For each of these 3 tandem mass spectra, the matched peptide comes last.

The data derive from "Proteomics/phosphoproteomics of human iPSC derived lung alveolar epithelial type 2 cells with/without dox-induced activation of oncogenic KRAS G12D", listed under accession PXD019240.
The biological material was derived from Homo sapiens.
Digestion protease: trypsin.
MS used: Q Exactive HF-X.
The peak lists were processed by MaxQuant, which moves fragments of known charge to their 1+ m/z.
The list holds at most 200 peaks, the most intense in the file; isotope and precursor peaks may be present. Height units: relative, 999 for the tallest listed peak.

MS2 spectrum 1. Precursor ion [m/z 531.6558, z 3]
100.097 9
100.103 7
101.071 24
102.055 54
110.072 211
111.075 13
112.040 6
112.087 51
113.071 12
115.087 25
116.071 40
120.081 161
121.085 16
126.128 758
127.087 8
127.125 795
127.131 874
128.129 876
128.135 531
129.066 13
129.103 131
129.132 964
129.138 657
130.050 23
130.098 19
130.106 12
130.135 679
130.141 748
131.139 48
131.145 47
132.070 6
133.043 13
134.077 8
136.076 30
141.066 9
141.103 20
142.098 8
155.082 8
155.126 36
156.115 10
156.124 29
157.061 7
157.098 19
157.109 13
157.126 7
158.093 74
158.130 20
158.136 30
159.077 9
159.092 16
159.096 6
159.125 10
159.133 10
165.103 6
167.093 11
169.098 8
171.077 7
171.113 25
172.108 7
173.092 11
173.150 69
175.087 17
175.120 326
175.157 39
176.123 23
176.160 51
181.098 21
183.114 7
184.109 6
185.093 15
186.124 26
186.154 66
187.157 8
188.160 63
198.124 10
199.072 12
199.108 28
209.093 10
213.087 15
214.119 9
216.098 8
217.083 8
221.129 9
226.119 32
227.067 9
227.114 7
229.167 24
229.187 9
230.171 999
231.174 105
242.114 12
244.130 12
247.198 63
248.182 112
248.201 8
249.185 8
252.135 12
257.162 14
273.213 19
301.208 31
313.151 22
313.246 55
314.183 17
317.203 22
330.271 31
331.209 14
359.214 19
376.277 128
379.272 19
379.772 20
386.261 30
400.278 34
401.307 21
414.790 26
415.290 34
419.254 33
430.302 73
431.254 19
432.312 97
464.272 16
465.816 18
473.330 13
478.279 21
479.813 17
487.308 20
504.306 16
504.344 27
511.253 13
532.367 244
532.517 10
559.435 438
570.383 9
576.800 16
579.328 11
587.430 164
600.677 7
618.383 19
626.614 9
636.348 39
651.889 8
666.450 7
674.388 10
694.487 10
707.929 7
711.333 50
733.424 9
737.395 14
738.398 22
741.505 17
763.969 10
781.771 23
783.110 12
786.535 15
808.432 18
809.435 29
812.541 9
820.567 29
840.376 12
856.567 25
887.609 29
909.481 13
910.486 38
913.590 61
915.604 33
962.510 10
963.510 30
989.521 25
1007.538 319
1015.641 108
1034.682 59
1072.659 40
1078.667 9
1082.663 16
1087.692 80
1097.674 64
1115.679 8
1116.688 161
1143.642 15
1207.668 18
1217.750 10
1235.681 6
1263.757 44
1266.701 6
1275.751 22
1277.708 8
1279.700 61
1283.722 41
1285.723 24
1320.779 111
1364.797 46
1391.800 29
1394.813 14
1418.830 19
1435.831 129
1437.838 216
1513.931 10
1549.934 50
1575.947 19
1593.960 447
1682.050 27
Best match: (+229.16)-K(+229.16)PTATGTFGVR
Confidence in the match: 0.99
Formula: C66[13C]8H123N17[15N]2O19 | Share of listed intensity explained: 63% | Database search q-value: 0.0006 | From protein: Rho GTPase-activating protein 21 (ARHGAP21, Q5T5U3)
Annotation:
230.171 whole tag
129.132 reporter
128.129 reporter
127.131 reporter
127.125 reporter
126.128 reporter
130.141 reporter
130.135 reporter
129.138 reporter
128.135 reporter
559.435 a1+
175.120 y1+
587.430 b1+
120.081 Imm-F
231.174 whole tag isotope
1087.692 a7+
158.093 y1-NH3+
1097.674 b7-H2O+
112.087 Imm-R-NH3
131.139 reporter
131.145 reporter
636.348 y6+
856.567 b4+
176.123 y1+ isotope
478.279 y4+
808.432 y8+
314.183 y3-NH3+
121.085 Imm-F isotope
737.395 y7+
331.209 y3+
257.162 y2-NH3+
909.481 y9+
157.109 y1-H2O+
579.328 y5+
1115.679 b7+

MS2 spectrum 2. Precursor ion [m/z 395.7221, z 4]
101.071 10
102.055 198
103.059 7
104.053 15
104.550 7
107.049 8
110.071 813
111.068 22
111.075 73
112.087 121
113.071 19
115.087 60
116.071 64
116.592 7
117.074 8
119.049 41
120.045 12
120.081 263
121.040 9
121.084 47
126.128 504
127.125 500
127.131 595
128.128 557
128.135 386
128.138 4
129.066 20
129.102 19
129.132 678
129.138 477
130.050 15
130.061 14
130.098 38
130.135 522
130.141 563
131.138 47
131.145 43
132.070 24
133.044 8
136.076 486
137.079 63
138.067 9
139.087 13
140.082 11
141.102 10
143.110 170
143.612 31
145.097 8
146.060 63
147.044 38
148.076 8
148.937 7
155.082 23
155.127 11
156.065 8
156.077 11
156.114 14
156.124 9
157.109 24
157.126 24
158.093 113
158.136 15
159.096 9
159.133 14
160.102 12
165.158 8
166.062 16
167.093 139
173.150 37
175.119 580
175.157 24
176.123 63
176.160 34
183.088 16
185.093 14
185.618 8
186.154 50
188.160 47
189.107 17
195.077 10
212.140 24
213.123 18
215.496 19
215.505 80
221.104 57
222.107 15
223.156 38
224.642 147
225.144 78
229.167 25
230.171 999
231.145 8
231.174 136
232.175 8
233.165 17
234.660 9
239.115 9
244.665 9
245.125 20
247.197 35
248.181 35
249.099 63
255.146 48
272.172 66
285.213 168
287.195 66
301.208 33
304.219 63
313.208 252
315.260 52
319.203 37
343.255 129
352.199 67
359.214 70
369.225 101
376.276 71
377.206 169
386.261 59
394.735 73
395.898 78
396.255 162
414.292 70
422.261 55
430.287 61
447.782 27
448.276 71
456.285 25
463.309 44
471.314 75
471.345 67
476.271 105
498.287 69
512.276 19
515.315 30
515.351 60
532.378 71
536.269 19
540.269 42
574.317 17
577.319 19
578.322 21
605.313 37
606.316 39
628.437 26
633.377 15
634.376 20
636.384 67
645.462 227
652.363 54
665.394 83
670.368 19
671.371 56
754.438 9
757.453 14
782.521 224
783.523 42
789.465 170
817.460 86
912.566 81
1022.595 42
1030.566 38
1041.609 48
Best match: (+229.16)-M(+15.99)YEEHLK(+229.16)R
Confidence in the match: 0.99
Formula: C64[13C]8H116N16[15N]2O19S | Share of listed intensity explained: 64% | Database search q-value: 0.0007 | From protein: Enhancer of rudimentary homolog (ERH, P84090)
Annotation:
230.171 whole tag
110.071 Imm-H
129.132 reporter
127.131 reporter
175.119 y1+
130.141 reporter
128.128 reporter
130.135 reporter
126.128 reporter
127.125 reporter
136.076 Imm-Y
129.138 reporter
128.135 reporter
645.462 y3+
782.521 y4+
102.055 Imm-E
377.206 b1+
231.174 whole tag isotope
112.087 Imm-R-NH3
158.093 y1-NH3+
476.271 b2-CH4SO+
111.075 Imm-H isotope
532.378 y2+
137.079 Imm-Y isotope
176.123 y1+ isotope
515.351 y2-NH3+
131.138 reporter
131.145 reporter
540.269 b2+
1022.595 y6-H2O+
783.523 y4+ isotope
605.313 b3-CH4SO+
628.437 y3-NH3+
456.285 y5++
157.109 y1-H2O+
512.276 a2+
104.053 Imm-M
159.096 y1-NH3+ isotope
232.175 whole tag 2nd isotope
103.059 Imm-E isotope
128.138 reporter

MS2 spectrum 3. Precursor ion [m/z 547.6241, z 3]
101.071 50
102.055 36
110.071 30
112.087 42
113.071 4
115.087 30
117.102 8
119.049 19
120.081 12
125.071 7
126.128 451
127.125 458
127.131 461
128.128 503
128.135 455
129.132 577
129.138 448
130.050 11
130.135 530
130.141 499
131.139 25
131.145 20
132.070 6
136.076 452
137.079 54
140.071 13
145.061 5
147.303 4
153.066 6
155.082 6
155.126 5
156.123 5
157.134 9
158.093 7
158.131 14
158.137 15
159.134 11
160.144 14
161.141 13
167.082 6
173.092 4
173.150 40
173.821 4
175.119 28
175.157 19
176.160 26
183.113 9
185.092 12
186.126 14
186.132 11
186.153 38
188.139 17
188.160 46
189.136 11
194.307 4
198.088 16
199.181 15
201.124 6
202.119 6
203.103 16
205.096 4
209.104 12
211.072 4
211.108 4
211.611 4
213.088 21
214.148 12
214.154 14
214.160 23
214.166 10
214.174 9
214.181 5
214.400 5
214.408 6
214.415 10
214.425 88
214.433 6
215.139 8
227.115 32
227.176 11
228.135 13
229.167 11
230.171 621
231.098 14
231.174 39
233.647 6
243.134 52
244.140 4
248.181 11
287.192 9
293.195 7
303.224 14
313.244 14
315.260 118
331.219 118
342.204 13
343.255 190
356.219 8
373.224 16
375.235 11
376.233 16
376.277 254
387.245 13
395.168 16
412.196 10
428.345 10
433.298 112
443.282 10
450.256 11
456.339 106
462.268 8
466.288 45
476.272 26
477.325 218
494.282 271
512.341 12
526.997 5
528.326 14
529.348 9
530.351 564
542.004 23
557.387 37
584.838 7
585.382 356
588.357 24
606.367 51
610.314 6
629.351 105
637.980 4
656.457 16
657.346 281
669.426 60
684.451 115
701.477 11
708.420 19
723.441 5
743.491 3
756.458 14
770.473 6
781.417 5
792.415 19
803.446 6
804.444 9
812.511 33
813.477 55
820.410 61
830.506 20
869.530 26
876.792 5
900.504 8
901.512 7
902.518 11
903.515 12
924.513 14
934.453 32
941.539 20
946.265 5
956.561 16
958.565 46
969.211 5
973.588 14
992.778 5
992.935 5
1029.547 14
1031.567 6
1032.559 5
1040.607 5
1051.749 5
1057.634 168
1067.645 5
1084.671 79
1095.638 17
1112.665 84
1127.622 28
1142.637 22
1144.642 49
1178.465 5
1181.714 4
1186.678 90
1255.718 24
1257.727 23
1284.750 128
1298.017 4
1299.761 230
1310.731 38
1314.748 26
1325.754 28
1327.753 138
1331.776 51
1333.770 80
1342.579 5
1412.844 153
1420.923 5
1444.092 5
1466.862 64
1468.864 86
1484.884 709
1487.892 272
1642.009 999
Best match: (+229.16)-TYYYNTETK(+229.16)
Confidence in the match: 0.99
Formula: C70[13C]8H115N13[15N]2O23 | Share of listed intensity explained: 50% | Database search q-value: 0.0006 | From protein: Pre-mRNA-processing factor 40 homolog A (PRPF40A, O75400)
Annotation:
230.171 whole tag
129.132 reporter
130.135 reporter
128.128 reporter
130.141 reporter
127.131 reporter
127.125 reporter
128.135 reporter
136.076 Imm-Y
126.128 reporter
129.138 reporter
657.346 b3+
494.282 b2+
376.277 y1+
477.325 y2+
331.219 b1+
629.351 a3+
820.410 b4+
137.079 Imm-Y isotope
606.367 y3+
466.288 a2+
231.174 whole tag isotope
102.055 Imm-E
934.453 b5+
476.272 b2-H2O+
131.139 reporter
588.357 y3-H2O+
131.145 reporter
792.415 a4+
303.224 a1+
803.446 y5-H2O+